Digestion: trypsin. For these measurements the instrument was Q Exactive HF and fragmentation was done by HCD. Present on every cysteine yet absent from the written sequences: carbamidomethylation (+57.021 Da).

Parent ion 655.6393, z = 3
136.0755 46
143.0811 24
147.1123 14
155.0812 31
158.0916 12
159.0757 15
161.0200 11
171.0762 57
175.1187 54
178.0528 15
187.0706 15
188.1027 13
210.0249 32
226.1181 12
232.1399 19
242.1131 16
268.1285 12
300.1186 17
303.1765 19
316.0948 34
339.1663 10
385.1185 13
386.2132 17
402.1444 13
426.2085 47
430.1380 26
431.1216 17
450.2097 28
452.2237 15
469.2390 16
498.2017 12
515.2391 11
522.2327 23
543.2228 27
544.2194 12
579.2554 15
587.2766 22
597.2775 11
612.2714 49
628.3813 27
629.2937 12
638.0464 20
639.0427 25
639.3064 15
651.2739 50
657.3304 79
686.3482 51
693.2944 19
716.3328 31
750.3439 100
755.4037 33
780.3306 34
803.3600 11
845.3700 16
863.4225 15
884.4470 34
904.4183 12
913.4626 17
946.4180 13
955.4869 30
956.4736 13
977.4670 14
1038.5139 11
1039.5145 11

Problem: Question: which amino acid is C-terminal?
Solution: Arginine, R.

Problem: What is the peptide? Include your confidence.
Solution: LQRELDEATESNEAM(+15.99)GR
Match confidence: confident

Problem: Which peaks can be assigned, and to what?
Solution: 175.1187 (y1), 232.1399 (y2), 450.2097 (y4), 579.2554 (y5), 693.2944 (y6), 780.3306 (y7), 755.4037 (b6), 884.4470 (b7), 955.4869 (b8), 158.0916 (y1-NH3), 386.2132 (y4-CH4SO), 716.3328 (y7-CH4SO), 845.3700 (y8-CH4SO), 946.4180 (y9-CH4SO), 469.2390 (b8-H2O++), 1038.5139 (b9-H2O), 1039.5145 (b9-H2O isotope)
Likely co-fragmented peptide: EGM(+15.99)NIVEAM(+15.99)ER [z=2] - 187.0706 (b2), 522.2327 (y4), 651.2739 (y5), 750.3439 (y6), 863.4225 (y7), 977.4670 (y8)